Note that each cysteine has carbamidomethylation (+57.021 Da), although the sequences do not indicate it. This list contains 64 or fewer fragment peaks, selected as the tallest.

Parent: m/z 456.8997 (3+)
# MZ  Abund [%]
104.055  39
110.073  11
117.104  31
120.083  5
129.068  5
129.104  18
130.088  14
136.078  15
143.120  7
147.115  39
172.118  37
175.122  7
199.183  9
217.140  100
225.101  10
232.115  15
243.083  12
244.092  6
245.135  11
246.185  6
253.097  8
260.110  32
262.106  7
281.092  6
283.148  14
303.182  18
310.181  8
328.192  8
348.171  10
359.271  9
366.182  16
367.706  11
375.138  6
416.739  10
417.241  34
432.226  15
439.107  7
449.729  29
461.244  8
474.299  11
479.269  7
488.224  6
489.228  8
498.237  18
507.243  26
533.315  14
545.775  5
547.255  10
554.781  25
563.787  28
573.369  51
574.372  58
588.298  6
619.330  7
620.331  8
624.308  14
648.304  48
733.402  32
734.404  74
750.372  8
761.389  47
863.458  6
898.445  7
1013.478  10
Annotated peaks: y1 at 175.122 | y2 at 303.182 | y3 at 432.226 | y4 at 547.255 | y5 at 648.304 | y6 at 761.389 | y7 at 898.445 | y7(2+) at 449.729 | y8(2+) at 498.237 | y9(2+) at 554.781 | y8-H2O(2+) at 489.228 | y9-H2O(2+) at 545.775 | internal-LN[-17.0265]H at 348.171 | immonium M at 104.055 | immonium H at 110.073
Peptide: M[+15.9949]ILN[-17.0265]HLTDEQR
P(correct): 75%
Runners-up: something else (prob. 25%)
Neutral mass: 1367.677 Da

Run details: The sample: material: bacterial cells; medium: meat simulation medium; time: exponential growth phase. Proteolysis: trypsin. How were the spectra acquired? On Q Exactive HF-X, using HCD.